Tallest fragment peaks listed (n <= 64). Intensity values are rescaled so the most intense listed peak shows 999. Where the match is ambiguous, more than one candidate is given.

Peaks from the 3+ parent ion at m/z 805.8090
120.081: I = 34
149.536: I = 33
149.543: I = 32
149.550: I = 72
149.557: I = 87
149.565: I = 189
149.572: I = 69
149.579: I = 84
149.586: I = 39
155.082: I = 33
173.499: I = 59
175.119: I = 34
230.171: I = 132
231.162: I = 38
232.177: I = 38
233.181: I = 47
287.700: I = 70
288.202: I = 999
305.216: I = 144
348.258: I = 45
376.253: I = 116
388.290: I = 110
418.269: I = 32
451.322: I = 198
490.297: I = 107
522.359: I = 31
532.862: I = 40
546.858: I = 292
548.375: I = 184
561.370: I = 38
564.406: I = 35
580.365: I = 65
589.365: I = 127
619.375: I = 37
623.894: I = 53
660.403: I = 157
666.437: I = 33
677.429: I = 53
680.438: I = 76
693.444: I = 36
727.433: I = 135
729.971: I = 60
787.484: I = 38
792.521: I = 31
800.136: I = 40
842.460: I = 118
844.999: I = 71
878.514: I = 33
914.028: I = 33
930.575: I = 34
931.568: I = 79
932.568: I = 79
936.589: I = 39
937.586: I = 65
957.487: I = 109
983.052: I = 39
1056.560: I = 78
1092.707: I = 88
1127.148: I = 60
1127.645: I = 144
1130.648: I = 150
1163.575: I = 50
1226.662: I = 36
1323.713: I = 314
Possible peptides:
1. (tmtpro)-ANVAK(tmtpro)PGLVDDFEK(tmtpro), 0.99
Modifications: a TMTpro tag on the N-terminus, a TMTpro tag on K5 and a TMTpro tag on K14; Chemical formula: C91[13C]21H182N20[15N]6O31; Mass error: +2.5 ppm; Share of listed intensity explained: 44%; Cleavages seen: 13 of 13; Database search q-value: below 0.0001; Protein: ATP synthase peripheral stalk subunit d, mitochondrial (Atp5pd, Q9DCX2); Protein positions: 59-72; Observed mass: 2414.405 Da; Residues whose order the peaks leave open: none
What each peak is:
120.081: I = 34 (imm F)
149.536: I = 33 (?)
149.543: I = 32 (?)
149.550: I = 72 (?)
149.557: I = 87 (?)
149.565: I = 189 (?)
149.572: I = 69 (?)
149.579: I = 84 (?)
149.586: I = 39 (?)
155.082: I = 33 (int PG)
173.499: I = 59 (?)
175.119: I = 34 (?)
230.171: I = 132 (?)
231.162: I = 38 (?)
232.177: I = 38 (?)
233.181: I = 47 (?)
287.700: I = 70 (?)
288.202: I = 999 (?)
305.216: I = 144 (tag ion)
348.258: I = 45 (a1)
376.253: I = 116 (b1)
388.290: I = 110 (?)
418.269: I = 32 (?)
451.322: I = 198 (y1)
490.297: I = 107 (b2)
522.359: I = 31 (?)
532.862: I = 40 (?)
546.858: I = 292 (b5^2+)
548.375: I = 184 (?)
561.370: I = 38 (a3)
564.406: I = 35 (?)
580.365: I = 65 (y2)
589.365: I = 127 (b3)
619.375: I = 37 (?)
623.894: I = 53 (b7^2+)
660.403: I = 157 (b4)
666.437: I = 33 (?)
677.429: I = 53 (?)
680.438: I = 76 (b8^2+)
693.444: I = 36 (?)
727.433: I = 135 (y3)
729.971: I = 60 (b9^2+)
787.484: I = 38 (b10^2+)
792.521: I = 31 (?)
800.136: I = 40 (precursor-NH3^3+)
842.460: I = 118 (y4)
844.999: I = 71 (b11^2+)
878.514: I = 33 (y10^2+)
914.028: I = 33 (y11^2+)
930.575: I = 34 (?)
931.568: I = 79 (?)
932.568: I = 79 (?)
936.589: I = 39 (?)
937.586: I = 65 (?)
957.487: I = 109 (y5)
983.052: I = 39 (b13^2+)
1056.560: I = 78 (y6)
1092.707: I = 88 (b5)
1127.148: I = 60 (?)
1127.645: I = 144 (?)
1130.648: I = 150 (?)
1163.575: I = 50 (?)
1226.662: I = 36 (y8)
1323.713: I = 314 (y9)

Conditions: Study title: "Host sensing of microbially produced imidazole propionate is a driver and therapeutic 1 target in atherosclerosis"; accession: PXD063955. The specimen is from Mus musculus. Peptides were generated by digestion with trypsin. The instrument in this experiment was Orbitrap Fusion; ions were fragmented by HCD.